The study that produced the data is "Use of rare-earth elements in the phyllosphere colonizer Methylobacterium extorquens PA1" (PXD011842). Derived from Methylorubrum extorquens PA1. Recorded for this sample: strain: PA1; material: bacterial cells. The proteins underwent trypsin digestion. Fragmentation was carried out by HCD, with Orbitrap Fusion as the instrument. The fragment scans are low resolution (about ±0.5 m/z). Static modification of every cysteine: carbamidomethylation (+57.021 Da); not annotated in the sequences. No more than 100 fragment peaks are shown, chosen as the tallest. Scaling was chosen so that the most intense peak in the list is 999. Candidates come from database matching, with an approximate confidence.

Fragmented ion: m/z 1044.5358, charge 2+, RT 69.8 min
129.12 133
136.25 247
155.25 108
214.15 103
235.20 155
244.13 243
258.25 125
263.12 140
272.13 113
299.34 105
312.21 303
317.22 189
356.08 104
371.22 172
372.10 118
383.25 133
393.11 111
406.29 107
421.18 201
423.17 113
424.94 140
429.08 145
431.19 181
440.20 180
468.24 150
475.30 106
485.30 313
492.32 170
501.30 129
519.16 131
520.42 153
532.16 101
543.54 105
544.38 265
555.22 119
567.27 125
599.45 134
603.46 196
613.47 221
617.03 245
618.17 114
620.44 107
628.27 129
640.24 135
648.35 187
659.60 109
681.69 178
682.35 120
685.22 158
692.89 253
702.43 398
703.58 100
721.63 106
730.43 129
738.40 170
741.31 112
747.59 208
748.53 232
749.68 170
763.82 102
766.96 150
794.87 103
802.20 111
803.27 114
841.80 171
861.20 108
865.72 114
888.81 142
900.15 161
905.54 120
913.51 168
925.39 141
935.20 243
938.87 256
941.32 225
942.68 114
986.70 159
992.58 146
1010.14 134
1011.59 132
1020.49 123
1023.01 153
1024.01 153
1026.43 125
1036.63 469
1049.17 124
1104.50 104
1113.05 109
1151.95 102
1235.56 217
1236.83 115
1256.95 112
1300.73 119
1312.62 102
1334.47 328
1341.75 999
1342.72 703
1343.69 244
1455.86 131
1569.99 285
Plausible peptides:
  YVTGVNLPVDGGLTASN(deam)GQPK (confidence 0.95)
Theoretical neutral mass: 2087.0535 Da
Precursor mass error: +1.7 ppm
Explained intensity: 25%
Cleavages seen: 8 of 20
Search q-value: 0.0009
Observed mass: 2087.057 Da
Order taken from the database: Y1-V2, T3-G4, N6-L7, P8-L13, A15-S16, N17-Q19, P20-K21
Identified fragments:
m/z 129.12: y1-18
m/z 235.20: a2
m/z 244.13: y2
m/z 263.12: b2
m/z 421.18: b4
m/z 492.32: a5
m/z 520.42: b5
m/z 544.38: y5
m/z 702.43: y7
m/z 703.58: y7 isotope
m/z 730.43: b7-17
m/z 747.59: b7
m/z 803.27: y8
m/z 913.51: y19^2
m/z 1341.75: y14
m/z 1342.72: y14 isotope